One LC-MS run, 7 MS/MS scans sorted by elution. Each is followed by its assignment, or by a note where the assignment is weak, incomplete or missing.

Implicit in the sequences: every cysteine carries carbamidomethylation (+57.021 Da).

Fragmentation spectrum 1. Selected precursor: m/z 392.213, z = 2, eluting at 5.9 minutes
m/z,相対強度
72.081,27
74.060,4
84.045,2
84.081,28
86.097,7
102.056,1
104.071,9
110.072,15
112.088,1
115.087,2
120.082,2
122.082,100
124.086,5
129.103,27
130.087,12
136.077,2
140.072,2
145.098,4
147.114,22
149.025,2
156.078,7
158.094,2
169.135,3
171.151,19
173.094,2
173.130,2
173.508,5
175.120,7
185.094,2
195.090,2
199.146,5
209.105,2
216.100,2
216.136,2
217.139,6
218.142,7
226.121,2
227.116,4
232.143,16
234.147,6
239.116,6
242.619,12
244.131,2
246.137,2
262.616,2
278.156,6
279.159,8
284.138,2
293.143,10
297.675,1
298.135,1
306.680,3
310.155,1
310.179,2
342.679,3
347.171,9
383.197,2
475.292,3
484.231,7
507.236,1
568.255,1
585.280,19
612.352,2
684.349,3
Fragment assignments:
72.081: imm V
585.280: y5
171.151: a2
232.143: y2
110.072: imm H
242.619: y4++
293.143: y5++
347.171: y3
484.231: y4
175.120: y1
199.146: b2
74.060: imm T
684.349: y6
342.679: y6++
284.138: y5-H2O++
158.094: y1-NH3
112.088: imm R-NH3
568.255: y5-NH3
Suggested sequence: VVTHDGR - almost certain, 99%
Source protein: Small ribosomal subunit protein eS4B (RPS4B, P0CX36); Measured neutral mass: 782.411 Da

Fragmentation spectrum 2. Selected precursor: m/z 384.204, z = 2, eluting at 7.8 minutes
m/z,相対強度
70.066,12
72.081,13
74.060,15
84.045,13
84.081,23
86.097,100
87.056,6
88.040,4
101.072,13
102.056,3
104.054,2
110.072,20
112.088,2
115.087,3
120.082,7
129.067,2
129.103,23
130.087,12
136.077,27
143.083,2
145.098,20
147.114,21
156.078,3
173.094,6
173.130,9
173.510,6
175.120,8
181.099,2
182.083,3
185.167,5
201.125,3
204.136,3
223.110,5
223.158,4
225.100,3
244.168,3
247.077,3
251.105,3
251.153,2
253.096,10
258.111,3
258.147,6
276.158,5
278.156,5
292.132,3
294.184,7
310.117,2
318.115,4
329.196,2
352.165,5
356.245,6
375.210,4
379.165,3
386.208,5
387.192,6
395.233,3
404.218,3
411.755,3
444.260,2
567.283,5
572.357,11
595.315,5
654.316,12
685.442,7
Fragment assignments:
129.103: y1-H2O
84.081: imm K-NH3
147.114: y1
145.098: a2
74.060: a1
84.045: imm E-H2O
130.087: y1-NH3
120.082: imm F
294.184: y2
173.094: b2
595.315: y5
395.233: y3
102.056: imm E
Suggested sequence: TAAETFK - about even, 55%
Measured neutral mass: 766.393 Da

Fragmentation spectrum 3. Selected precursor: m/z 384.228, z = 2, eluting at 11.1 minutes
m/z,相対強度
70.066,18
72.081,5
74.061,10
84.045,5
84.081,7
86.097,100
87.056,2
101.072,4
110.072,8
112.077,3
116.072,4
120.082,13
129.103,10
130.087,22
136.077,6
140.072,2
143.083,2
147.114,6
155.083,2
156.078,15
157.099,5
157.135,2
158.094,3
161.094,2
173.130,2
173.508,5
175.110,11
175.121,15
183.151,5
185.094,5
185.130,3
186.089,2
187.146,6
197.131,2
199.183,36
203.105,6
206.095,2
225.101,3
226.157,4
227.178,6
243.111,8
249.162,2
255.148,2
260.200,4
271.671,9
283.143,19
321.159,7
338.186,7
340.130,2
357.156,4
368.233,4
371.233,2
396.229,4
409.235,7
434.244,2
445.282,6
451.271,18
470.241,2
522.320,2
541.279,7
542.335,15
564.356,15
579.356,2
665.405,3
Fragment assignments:
86.097: imm L/I
199.183: a2
156.078: y1
243.111: y2
110.072: imm H
541.279: y5
227.178: b2
357.156: y3
225.101: y2-H2O
470.241: y4
340.130: y3-NH3
87.056: imm N
Suggested sequence: IIALNSH - more likely than not, 80%
Measured neutral mass: 766.441 Da

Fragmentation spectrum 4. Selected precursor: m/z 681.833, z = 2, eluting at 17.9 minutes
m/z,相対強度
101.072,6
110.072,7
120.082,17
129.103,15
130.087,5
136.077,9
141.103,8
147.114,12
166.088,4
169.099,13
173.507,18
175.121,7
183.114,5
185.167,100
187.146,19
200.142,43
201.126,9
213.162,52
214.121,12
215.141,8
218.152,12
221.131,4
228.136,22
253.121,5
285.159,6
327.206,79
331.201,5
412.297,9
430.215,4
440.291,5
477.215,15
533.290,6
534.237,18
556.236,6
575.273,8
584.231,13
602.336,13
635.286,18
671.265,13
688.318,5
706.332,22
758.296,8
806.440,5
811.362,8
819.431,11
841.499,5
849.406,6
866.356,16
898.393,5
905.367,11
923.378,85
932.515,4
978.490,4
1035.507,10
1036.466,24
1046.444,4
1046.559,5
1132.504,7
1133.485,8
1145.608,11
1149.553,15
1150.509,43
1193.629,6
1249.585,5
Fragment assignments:
185.167: a2
923.378: y9
327.206: b3
213.162: b2
1150.509: y11
200.142: internal NL-CO
1036.466: y10
228.136: internal NL
534.237: y5
635.286: y6
120.082: imm F
866.356: y8
477.215: y4
214.121: internal VN
905.367: y9-H2O
412.297: a4
1133.485: y11-NH3
110.072: imm H
1132.504: y11-H2O
285.159: internal NLG
253.121: y2
440.291: b4
688.318: y7-H2O
1249.585: y12
166.088: y1
Suggested sequence: LVNLGCATGHSSF - almost certain, 99%
Source protein: Adenosylhomocysteinase (SAH1, P39954); Measured neutral mass: 1361.651 Da

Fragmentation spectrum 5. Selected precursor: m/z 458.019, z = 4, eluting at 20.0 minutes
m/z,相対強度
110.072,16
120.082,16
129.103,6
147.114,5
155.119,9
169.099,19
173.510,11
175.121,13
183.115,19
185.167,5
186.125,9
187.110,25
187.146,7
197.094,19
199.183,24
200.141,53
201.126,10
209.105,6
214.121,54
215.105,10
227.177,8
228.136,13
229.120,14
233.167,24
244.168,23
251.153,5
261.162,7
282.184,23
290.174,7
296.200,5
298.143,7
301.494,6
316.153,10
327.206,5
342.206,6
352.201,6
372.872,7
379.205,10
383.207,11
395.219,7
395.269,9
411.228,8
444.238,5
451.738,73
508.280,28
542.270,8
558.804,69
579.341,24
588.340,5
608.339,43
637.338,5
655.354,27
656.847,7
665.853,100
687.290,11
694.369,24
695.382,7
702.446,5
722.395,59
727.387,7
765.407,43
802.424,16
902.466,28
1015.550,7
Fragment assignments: no assignments
Suggested sequence: no confident match
Measured neutral mass: 1828.047 Da

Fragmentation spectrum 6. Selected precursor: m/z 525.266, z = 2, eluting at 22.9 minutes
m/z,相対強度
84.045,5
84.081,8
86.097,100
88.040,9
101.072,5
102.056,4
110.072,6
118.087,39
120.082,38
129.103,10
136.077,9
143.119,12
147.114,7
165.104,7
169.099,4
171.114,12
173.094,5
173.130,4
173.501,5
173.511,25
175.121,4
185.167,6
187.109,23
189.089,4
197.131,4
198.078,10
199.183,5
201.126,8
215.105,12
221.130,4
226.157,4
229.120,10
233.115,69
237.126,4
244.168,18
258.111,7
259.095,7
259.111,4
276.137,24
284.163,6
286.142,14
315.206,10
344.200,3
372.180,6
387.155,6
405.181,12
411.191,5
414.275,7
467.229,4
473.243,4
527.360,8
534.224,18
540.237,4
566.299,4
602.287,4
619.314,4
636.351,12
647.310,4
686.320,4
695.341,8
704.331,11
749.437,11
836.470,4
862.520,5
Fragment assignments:
86.097: imm L/I
233.115: y2
118.087: y1
120.082: imm F
276.137: b2
534.224: b4
286.142: internal GLD
171.114: internal IG
143.119: internal IG-CO
215.105: y2-H2O
405.181: b3
704.331: b6
229.120: internal LD
88.040: imm D
201.126: internal LD-CO
259.095: internal EE
258.111: internal QE
387.155: internal QEE
372.180: internal EEI
101.072: imm Q
84.045: imm E-H2O
647.310: b5
259.111: b2-NH3
619.314: a5
686.320: b6-H2O
102.056: imm E
Suggested sequence: FQEEIGLDV - almost certain, 99%
Source protein: 5-methyltetrahydropteroyltriglutamate--homocysteine methyltransferase (MET6, P05694); Measured neutral mass: 1048.517 Da

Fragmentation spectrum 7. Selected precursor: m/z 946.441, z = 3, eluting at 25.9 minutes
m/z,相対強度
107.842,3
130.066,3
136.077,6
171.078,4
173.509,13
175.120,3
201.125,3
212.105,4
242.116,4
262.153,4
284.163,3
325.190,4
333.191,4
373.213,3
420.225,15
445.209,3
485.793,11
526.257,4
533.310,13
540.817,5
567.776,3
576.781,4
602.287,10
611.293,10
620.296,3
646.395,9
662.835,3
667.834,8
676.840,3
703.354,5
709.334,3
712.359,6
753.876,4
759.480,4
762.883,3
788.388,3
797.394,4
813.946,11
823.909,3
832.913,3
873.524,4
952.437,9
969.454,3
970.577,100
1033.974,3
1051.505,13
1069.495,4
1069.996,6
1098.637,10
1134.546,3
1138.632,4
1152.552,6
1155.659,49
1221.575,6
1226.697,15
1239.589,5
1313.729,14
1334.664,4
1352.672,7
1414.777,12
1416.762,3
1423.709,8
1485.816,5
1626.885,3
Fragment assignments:
136.077: imm Y
1069.996: b19++ 13C
1069.495: b19++
1033.974: b18++
969.454: b17++
Suggested sequence: FPQFSQPAEGYHGTIYNEAYGNLAY - about even, 45%
Measured neutral mass: 2836.301 Da

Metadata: The origin of the sample is Saccharomyces cerevisiae. The sample: method: nano C18 LC, Orbitrap Fusion DDA, label-free. Digested with trypsin. Peptides were fragmented with HCD.